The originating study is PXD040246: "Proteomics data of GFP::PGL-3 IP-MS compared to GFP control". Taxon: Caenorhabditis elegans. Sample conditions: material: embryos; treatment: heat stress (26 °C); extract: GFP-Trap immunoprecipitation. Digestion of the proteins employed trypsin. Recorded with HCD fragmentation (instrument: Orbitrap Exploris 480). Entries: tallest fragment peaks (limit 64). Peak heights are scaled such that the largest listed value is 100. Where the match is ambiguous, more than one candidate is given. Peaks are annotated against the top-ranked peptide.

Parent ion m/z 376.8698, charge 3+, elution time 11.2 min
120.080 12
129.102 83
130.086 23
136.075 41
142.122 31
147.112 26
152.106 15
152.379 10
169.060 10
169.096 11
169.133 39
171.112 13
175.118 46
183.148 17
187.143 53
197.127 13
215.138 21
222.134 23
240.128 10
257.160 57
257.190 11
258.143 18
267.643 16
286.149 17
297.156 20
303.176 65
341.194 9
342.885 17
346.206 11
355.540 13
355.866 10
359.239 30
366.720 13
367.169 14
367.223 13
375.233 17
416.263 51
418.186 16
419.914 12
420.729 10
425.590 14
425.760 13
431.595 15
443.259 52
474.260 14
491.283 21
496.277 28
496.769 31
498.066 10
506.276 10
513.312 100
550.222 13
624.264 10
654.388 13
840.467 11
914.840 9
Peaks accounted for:
  175.118 y1
  303.176 y2
  416.263 y3
  513.312 y4
  257.160 y4^2+
  491.283 y8^2+
  418.186 b3
  286.149 y2-NH3
Assignment: M[+15.9949]NRPTPIQR, 99%
Mods: oxidation on M1
Error: +0.5 ppm
Backbone bonds with an ion: 6 of 8
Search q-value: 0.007
From protein: ATP-dependent RNA helicase glh-4 (glh-4, O76743)
Organism: Caenorhabditis elegans
Precursor neutral mass: 1127.588 Da
Order taken from the database: N2-R3, P4-T5